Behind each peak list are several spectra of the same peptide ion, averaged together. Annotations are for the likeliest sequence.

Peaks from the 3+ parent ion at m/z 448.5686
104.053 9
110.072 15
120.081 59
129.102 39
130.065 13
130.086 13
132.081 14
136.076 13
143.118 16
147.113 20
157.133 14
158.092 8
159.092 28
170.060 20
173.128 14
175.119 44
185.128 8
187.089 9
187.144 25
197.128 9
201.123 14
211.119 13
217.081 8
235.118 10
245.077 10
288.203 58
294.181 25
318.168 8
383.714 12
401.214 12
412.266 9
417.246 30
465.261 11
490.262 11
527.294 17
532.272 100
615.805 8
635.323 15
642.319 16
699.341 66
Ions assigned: [(157.133, "LA-CO internal"), (158.092, "y1-NH3"), (175.119, "y1"), (185.128, "LA internal"), (211.119, "b2-NH3"), (217.081, "DE-CO internal"), (245.077, "DE internal"), (288.203, "y2"), (412.266, "b4"), (417.246, "y3"), (527.294, "b5"), (532.272, "y4"), (642.319, "b6"), (699.341, "b7")]
Plausible peptides:
  ARLADDGLDELR (99%)
Modifications: none
Theoretical neutral mass: 1342.6841 Da
Backbone bonds with an ion: 8 of 11
Protein: Phosphomethylpyrimidine synthase (thiC, P30136)
Residues: 120-131
Organism: Escherichia coli
Order taken from the database: A1-A4

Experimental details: Sample: Escherichia coli. Fragmentation technique: HCD.